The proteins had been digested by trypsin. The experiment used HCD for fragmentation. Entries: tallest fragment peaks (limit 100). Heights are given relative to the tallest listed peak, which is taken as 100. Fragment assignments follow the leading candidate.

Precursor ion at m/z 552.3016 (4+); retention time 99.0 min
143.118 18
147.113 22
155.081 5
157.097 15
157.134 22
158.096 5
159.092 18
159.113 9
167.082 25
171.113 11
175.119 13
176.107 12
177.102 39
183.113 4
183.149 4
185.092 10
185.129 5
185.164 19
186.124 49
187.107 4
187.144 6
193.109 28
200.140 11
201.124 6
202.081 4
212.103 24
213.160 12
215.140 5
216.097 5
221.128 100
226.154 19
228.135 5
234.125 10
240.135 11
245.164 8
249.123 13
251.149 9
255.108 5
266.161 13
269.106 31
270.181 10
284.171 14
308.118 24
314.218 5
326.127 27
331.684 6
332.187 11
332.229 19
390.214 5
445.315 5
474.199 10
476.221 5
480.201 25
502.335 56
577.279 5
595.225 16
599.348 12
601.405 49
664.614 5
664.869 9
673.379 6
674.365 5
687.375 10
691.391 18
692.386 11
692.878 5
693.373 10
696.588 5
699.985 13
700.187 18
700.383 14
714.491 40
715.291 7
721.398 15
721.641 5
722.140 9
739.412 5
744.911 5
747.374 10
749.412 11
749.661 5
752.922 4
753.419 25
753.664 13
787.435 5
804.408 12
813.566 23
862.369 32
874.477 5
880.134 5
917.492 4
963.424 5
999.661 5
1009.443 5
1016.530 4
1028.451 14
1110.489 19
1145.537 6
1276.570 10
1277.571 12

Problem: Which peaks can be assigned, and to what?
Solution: {"221.13": "a2", "502.34": "y5", "601.41": "y6", "714.49": "y7", "813.57": "y8", "147.11": "y1", "332.23": "y3", "1110.49": "b9", "249.12": "b2", "1277.57": "b11-H2O iso1", "687.38": "b19+++", "1276.57": "b11-H2O", "270.18": "LVG internal", "445.32": "y4", "228.14": "GLG internal", "999.66": "y10", "314.22": "y3-H2O", "963.42": "b8"}

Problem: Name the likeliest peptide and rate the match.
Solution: {"TFYGLHEDFPSVVLVGLGKK": "almost certain, 99%"}

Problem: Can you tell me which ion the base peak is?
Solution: m/z 221.128 is assigned as a2, that is, the first 2 residues (TF), charge 1+, minus CO.

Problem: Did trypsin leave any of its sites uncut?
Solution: 1, on the C-terminal side of K19.